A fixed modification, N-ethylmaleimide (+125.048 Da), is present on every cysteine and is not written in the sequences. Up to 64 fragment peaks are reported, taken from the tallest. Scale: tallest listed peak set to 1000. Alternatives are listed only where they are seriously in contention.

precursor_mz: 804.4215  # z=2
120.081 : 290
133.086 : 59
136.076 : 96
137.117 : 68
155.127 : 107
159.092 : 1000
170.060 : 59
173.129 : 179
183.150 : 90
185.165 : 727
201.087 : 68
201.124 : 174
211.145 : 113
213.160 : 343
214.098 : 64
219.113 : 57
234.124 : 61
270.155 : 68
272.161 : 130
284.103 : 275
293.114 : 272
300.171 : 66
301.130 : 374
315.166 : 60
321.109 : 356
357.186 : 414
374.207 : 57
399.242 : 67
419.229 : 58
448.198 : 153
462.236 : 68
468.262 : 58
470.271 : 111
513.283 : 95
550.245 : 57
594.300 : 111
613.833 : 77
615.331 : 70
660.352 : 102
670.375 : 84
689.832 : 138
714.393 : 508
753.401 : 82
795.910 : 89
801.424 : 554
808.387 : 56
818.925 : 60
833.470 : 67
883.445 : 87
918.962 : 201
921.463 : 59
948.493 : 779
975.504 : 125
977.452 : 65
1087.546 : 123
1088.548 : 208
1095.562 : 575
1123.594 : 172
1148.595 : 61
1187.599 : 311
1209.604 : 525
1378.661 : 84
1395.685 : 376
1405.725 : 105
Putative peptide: VIWNFFSPFISDK(+8) - 99%
Mods: a heavy SILAC label on K13 | Elemental formula: C74[13C]6H110N14[15N]2O19 | Theoretical neutral mass: 1606.8275 Da | Error: +0.6 ppm | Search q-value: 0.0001 | From protein: Rho GTPase-activating protein 68F (RhoGAP68F, Q9VTU3) | Location: 195-207 | Observed mass: 1606.828 Da | Order taken from the database: V1-I2, P8-F9
Fragment matches:
120.081 : 290 = imm(F)
133.086 : 59 = unknown
136.076 : 96 = unknown
137.117 : 68 = y1-H2O
155.127 : 107 = y1
159.092 : 1000 = imm(W)
170.060 : 59 = unknown
173.129 : 179 = internal IS-CO
183.150 : 90 = unknown
185.165 : 727 = a2
201.087 : 68 = unknown
201.124 : 174 = internal IS
211.145 : 113 = unknown
213.160 : 343 = b2
214.098 : 64 = unknown
219.113 : 57 = unknown
234.124 : 61 = unknown
270.155 : 68 = y2
272.161 : 130 = unknown
284.103 : 275 = unknown
293.114 : 272 = unknown
300.171 : 66 = internal IW
301.130 : 374 = internal WN
315.166 : 60 = unknown
321.109 : 356 = unknown
357.186 : 414 = y3
374.207 : 57 = unknown
399.242 : 67 = b3
419.229 : 58 = unknown
448.198 : 153 = internal WNF
462.236 : 68 = unknown
468.262 : 58 = unknown
470.271 : 111 = y4
513.283 : 95 = b4
550.245 : 57 = unknown
594.300 : 111 = unknown
613.833 : 77 = unknown
615.331 : 70 = unknown
660.352 : 102 = b5
670.375 : 84 = unknown
689.832 : 138 = y11-NH3 2+
714.393 : 508 = y6
753.401 : 82 = unknown
795.910 : 89 = precursor-NH3 2+
801.424 : 554 = y7
808.387 : 56 = unknown
818.925 : 60 = unknown
833.470 : 67 = unknown
883.445 : 87 = unknown
918.962 : 201 = unknown
921.463 : 59 = unknown
948.493 : 779 = y8
975.504 : 125 = unknown
977.452 : 65 = unknown
1087.546 : 123 = unknown
1088.548 : 208 = unknown
1095.562 : 575 = y9
1123.594 : 172 = unknown
1148.595 : 61 = unknown
1187.599 : 311 = unknown
1209.604 : 525 = y10
1378.661 : 84 = y11-NH3
1395.685 : 376 = y11
1405.725 : 105 = unknown

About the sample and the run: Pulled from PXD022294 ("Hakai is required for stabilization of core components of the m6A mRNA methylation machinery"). Sample from Drosophila melanogaster. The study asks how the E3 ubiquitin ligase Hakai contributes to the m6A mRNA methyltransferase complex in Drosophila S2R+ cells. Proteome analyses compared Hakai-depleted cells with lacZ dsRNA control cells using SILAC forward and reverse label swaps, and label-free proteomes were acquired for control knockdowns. Sample conditions: strain: S2R+; material: cells; silac mix: Hakai knockdown (heavy) vs lacZ control knockdown (light), forward. Proteolysis was carried out with trypsin. Recorded with HCD fragmentation (instrument: Q Exactive Plus).